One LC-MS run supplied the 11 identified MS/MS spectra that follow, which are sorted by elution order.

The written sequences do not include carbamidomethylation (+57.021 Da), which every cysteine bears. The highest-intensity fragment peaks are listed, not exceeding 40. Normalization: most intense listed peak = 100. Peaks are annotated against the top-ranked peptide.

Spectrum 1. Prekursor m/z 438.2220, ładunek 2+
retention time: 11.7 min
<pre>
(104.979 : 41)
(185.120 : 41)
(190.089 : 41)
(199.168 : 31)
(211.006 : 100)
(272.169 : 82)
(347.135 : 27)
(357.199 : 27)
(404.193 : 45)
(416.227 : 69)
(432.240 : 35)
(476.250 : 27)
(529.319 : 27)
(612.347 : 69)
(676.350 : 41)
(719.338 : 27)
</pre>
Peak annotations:
* 416.23 = y4
* 529.32 = y5 +L
* 676.35 = y6 +M[+15.9949]
* 347.14 = b3 +AQM[+15.9949]
* 612.35 = y6-CH4SO
Top hit: AQM[+15.9949]LPSGR
Certainty: very likely, 90%
Theoretical neutral mass: 874.4331 Da
Matched intensity: 32%

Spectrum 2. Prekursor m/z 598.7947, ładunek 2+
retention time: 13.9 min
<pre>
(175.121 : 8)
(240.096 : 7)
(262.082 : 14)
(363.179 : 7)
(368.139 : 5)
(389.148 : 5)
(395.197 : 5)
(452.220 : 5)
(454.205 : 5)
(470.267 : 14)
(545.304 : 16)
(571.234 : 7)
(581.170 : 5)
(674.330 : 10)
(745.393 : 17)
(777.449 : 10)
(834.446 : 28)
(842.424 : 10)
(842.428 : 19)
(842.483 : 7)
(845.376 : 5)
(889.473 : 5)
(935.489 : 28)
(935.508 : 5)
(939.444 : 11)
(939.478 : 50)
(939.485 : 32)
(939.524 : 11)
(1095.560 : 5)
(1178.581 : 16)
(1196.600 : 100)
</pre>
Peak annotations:
* 175.12 = y1 +R
* 545.30 = y5
* 745.39 = y7 +AE
* 842.43 = y8 +P
* 939.49 = y9 +P
* 452.22 = b4
* 470.27 = y4-H2O
* 240.10 = b2-H2O
* 1196.60 = prec
* 395.20 = int(PPAE)
Top hit: EQPPAEGVVDR
Certainty: very likely, 90%
Theoretical neutral mass: 1195.5833 Da
Matched intensity: 47%

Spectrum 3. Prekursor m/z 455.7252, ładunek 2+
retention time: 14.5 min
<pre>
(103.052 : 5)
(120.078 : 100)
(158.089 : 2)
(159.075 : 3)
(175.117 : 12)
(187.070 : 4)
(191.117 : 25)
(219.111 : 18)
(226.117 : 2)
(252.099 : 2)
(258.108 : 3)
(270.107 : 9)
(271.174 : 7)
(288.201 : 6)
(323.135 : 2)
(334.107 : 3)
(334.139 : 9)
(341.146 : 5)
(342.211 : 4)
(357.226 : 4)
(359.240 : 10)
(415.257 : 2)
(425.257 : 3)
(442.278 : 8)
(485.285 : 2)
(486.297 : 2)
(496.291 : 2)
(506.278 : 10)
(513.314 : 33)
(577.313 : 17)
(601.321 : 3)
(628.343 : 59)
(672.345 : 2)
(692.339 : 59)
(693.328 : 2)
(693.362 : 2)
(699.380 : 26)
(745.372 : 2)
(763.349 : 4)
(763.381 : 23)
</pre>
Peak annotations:
* 175.12 = y1 +R
* 288.20 = y2 +I
* 359.24 = y3 +A
* 506.28 = y4 +M[+15.9949]
* 577.31 = y5 +A
* 692.34 = y6 +D
* 763.38 = y7 +A
* 219.11 = b2 +FA
* 334.14 = b3 +D
* 158.09 = y1-NH3
* 271.17 = y2-NH3
* 342.21 = y3-NH3
* 442.28 = y4-CH4SO
* 513.31 = y5-CH4SO
* 628.34 = y6-CH4SO
* 699.38 = y7-CH4SO
* 745.37 = y7-H2O
* 191.12 = a2
* 159.08 = int(AD-CO)
* 187.07 = int(AD)
* 258.11 = int(ADA)
* 334.11 = int(DAM[+15.9949])
* 120.08 = imm. F
Top hit: FADAM[+15.9949]AIR
Certainty: near certain, 99%
Theoretical neutral mass: 909.4378 Da
Matched intensity: 89%

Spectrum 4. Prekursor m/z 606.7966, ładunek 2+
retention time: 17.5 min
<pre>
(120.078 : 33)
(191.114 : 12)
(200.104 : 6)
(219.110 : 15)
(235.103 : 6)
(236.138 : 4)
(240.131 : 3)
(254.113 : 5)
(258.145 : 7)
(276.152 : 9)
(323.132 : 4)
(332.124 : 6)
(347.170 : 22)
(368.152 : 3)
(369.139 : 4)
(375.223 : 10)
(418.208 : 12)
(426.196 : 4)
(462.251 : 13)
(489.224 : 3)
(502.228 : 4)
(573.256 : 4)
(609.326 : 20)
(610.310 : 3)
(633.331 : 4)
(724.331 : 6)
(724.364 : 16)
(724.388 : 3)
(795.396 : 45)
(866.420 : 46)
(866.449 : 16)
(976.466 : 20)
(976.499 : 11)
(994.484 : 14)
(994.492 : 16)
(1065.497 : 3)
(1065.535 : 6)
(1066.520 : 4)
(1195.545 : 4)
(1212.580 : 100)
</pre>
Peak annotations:
* 276.15 = y2 +EK
* 375.22 = y3 +V
* 462.25 = y4 +S
* 609.33 = y5 +F
* 724.36 = y6 +D
* 795.40 = y7 +A
* 866.42 = y8 +A
* 994.48 = y9 +Q
* 1065.54 = y10 +A
* 219.11 = b2 +FA
* 347.17 = b3 +Q
* 418.21 = b4 +A
* 258.15 = y2-H2O
* 976.47 = y9-H2O
* 489.22 = y9-NH3(2+)
* 191.11 = a2
* 1212.58 = prec
* 200.10 = int(AQ)
* 120.08 = imm. F
Top hit: FAQAADFSVEK
Certainty: near certain, 99%
Theoretical neutral mass: 1211.5823 Da
Matched intensity: 77%

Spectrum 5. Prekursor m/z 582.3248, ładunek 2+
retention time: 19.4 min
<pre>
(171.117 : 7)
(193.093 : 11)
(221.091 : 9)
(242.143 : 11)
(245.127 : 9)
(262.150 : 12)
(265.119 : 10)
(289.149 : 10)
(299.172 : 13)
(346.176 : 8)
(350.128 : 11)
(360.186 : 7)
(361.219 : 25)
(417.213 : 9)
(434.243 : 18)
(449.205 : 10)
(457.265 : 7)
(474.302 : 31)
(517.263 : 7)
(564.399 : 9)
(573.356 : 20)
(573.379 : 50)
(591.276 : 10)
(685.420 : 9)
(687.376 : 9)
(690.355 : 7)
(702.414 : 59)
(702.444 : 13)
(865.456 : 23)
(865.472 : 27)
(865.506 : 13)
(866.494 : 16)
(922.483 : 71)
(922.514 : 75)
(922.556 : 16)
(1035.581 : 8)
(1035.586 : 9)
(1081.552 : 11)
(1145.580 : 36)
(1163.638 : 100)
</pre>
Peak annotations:
* 262.15 = y2 +SR
* 361.22 = y3 +V
* 474.30 = y4 +I
* 573.38 = y5 +V
* 702.41 = y6 +E
* 865.47 = y7 +Y
* 1035.58 = y9 +LG
* 299.17 = b4
* 591.28 = b6 +YE
* 245.13 = y2-NH3
* 1163.64 = prec
* 221.09 = int(GY)
* 449.21 = int(GYEV)
Top hit: AGLGYEVIVSR
Certainty: near certain, 99%
Theoretical neutral mass: 1162.6346 Da
Matched intensity: 44%

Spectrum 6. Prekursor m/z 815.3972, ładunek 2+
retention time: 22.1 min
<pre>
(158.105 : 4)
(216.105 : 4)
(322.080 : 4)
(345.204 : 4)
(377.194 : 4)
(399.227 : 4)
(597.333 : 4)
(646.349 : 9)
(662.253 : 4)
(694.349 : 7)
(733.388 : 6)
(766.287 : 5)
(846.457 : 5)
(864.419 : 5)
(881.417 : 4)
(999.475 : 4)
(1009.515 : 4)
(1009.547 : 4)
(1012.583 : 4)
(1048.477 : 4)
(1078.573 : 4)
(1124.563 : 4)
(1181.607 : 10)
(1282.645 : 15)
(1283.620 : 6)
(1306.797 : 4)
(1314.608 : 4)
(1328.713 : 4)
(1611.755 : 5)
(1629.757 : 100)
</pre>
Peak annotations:
* 646.35 = y6
* 733.39 = y7 +S
* 846.46 = y8 +L
* 1009.55 = y9 +Y
* 1124.56 = y10 +D
* 1282.65 = y12 +TG
Top hit: M[+15.9949]SLTGDYLSATDALR
Certainty: very likely, 90%
Theoretical neutral mass: 1628.7716 Da
Matched intensity: 18%

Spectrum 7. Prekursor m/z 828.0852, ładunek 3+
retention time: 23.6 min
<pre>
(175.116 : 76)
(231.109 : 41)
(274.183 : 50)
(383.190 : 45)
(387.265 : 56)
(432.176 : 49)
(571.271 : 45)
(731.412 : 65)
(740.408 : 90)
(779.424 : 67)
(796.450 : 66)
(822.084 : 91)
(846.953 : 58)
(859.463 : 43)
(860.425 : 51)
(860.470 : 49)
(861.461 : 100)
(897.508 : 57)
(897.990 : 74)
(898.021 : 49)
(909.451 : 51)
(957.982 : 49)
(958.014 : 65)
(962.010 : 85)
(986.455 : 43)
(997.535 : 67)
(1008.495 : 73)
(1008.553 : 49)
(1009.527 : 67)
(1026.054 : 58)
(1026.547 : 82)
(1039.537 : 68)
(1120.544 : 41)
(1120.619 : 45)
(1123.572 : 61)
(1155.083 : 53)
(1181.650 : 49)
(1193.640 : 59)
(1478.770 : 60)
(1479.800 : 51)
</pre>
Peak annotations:
* 175.12 = y1 +R
* 779.42 = y7
* 1181.65 = y11
* 796.45 = y15(2+)
* 897.51 = y17(2+) +TT
* 962.01 = y18(2+) +E
* 997.54 = y19(2+) +A
* 1026.05 = y20(2+) +G
* 432.18 = b4
* 860.47 = y8-H2O
* 861.46 = y8-NH3
* 986.46 = b10-H2O
* 822.08 = prec-H2O(3+)
* 1026.55 = y20(2+) isotope
Top hit: DTNTGAETTLPVTGVFVAIGHEPR
Certainty: very likely, 90%
Theoretical neutral mass: 2481.2500 Da
Matched intensity: 39%

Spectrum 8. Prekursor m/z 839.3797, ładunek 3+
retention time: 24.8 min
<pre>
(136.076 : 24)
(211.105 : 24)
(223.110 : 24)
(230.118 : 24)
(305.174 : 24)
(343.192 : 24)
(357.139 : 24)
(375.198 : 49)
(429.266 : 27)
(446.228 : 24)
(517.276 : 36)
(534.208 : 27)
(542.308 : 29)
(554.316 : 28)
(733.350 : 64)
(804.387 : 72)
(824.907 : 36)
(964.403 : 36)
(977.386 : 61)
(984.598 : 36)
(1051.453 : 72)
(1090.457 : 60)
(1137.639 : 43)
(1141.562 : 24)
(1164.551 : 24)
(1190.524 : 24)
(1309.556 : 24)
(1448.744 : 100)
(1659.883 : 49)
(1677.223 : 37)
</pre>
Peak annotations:
* 375.20 = y3 +AER
* 446.23 = y4 +A
* 517.28 = y5 +A
* 733.35 = y7 +SE
* 804.39 = y8 +A
* 964.40 = y9 +C
* 1051.45 = y10 +S
* 1164.55 = y11 +L
* 977.39 = b10
* 1090.46 = b11 +I
* 136.08 = imm. Y
Top hit: SPDFSAADADIVYLSCASEAAAER
Certainty: very likely, 90%
Theoretical neutral mass: 2515.1173 Da
Matched intensity: 45%

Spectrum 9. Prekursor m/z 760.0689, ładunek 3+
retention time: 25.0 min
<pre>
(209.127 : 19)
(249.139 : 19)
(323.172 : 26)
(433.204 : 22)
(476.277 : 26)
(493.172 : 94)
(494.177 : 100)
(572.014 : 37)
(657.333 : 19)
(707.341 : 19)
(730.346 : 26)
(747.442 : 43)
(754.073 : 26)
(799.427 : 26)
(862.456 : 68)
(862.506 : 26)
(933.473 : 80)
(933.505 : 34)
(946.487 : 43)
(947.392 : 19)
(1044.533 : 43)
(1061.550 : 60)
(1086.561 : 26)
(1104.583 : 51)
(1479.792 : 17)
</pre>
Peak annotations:
* 476.28 = y4
* 862.46 = y8
* 933.47 = y9 +A
* 1061.55 = y10 +Q
* 1479.79 = y14
* 799.43 = b7
* 946.49 = b8 +F
* 1104.58 = b10 +GT
* 1044.53 = y10-NH3
* 1086.56 = b10-H2O
* 754.07 = prec-H2O(3+)
* 323.17 = int(PPQ)
Top hit: LPPQYTVFGTIQADGLTTLDK
Certainty: very likely, 90%
Theoretical neutral mass: 2277.1893 Da
Matched intensity: 51%

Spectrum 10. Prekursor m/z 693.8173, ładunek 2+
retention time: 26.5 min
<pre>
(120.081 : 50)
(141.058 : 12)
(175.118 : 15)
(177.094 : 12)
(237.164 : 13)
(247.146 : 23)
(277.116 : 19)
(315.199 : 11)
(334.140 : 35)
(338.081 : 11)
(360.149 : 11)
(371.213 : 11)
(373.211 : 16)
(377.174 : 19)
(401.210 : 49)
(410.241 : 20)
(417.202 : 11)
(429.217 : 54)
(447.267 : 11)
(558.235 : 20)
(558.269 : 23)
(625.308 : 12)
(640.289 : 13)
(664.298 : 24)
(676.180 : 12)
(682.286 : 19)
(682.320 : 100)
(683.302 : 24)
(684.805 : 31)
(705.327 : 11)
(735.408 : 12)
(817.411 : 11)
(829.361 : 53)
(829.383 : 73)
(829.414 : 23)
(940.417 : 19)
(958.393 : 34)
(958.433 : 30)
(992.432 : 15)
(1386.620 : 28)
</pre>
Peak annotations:
* 175.12 = y1 +R
* 377.17 = y3 +SD
* 682.32 = y6 +GTF
* 829.38 = y7 +F
* 958.43 = y8 +E
* 429.22 = b4
* 705.33 = b6 +EF
* 360.15 = y3-NH3
* 664.30 = y6-H2O
* 940.42 = y8-H2O
* 992.43 = b9-H2O
* 684.81 = prec-H2O(2+)
* 334.14 = int(GFE)
* 120.08 = imm. F
Top hit: [-17.0265]-QLGFEFGTFSDR
Certainty: very likely, 90%
Theoretical neutral mass: 1385.6252 Da
Matched intensity: 49%

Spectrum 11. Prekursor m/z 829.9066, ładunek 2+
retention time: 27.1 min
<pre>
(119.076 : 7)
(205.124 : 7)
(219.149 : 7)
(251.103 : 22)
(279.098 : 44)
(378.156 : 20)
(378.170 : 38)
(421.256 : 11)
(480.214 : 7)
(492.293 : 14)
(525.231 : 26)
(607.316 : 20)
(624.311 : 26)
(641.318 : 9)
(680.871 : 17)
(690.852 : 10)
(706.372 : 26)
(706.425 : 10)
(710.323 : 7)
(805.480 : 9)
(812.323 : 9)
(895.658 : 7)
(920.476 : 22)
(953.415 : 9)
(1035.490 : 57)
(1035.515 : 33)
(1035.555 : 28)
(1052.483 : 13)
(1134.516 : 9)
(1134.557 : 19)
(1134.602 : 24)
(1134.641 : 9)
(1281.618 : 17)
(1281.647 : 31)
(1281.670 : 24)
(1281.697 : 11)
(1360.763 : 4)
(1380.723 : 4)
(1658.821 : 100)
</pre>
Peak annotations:
* 421.26 = y3 +FVR
* 492.29 = y4 +A
* 607.32 = y5 +D
* 920.48 = y8 +DVV
* 1035.52 = y9 +D
* 1134.56 = y10 +V
* 1281.65 = y11 +F
* 641.32 = y11(2+)
* 1380.72 = y12 +V
* 690.85 = y12(2+)
* 279.10 = b2 +DY
* 378.17 = b3 +V
* 525.23 = b4 +F
* 624.31 = b5 +V
* 953.42 = b8 +DDV
* 1052.48 = b9 +V
* 251.10 = a2
Top hit: DYVFVDDVVDAFVR
Certainty: near certain, 99%
Theoretical neutral mass: 1657.7988 Da
Matched intensity: 46%

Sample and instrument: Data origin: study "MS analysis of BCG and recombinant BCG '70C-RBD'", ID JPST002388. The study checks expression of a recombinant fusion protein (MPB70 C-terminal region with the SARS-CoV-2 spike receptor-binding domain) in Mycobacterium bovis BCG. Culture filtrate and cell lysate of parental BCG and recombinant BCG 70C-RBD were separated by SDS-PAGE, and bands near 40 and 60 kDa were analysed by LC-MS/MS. Cleaved with trypsin. Instrument for these spectra: TripleTOF 5600.